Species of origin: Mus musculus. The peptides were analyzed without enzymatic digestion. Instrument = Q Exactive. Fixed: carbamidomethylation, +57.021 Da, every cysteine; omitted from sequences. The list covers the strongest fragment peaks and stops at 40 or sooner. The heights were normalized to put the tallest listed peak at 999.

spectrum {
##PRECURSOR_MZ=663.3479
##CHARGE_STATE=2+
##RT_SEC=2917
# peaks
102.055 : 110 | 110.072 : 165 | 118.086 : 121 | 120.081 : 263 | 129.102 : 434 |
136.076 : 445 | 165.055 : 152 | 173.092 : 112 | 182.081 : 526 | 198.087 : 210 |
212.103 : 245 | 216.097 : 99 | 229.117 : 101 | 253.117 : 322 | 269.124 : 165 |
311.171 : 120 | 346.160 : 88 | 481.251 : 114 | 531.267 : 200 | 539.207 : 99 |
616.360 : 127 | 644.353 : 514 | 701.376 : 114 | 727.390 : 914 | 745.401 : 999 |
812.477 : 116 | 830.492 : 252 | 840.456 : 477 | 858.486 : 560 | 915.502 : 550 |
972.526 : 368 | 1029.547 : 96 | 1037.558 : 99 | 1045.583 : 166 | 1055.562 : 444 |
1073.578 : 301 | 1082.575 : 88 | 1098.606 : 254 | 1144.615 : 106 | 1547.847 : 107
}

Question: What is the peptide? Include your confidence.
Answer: RATMALTLGGTAY
Chance of being right: 0.99

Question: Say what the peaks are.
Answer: imm. Y = 136.076 | AT internal = 173.092 | y1 = 182.081 | GGT-H2O internal = 198.087 | GGT internal = 216.097 | y2 = 253.117 | b5 = 531.267 | a6 = 616.360 | b6 = 644.353 | b7-H2O = 727.390 | b7 = 745.401 | a8 = 830.492 | b8 = 858.486 | b9 = 915.502 | b10 = 972.526 | a11 = 1045.583 | b11-H2O = 1055.562 | b11 = 1073.578 | b12 = 1144.615

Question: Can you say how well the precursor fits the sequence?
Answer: A theoretical m/z of 663.3477 puts the error at +0.2 ppm.

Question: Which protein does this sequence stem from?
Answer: Cytochrome c oxidase subunit 7A2, mitochondrial (Cox7a2, P48771), residues 56 to 68.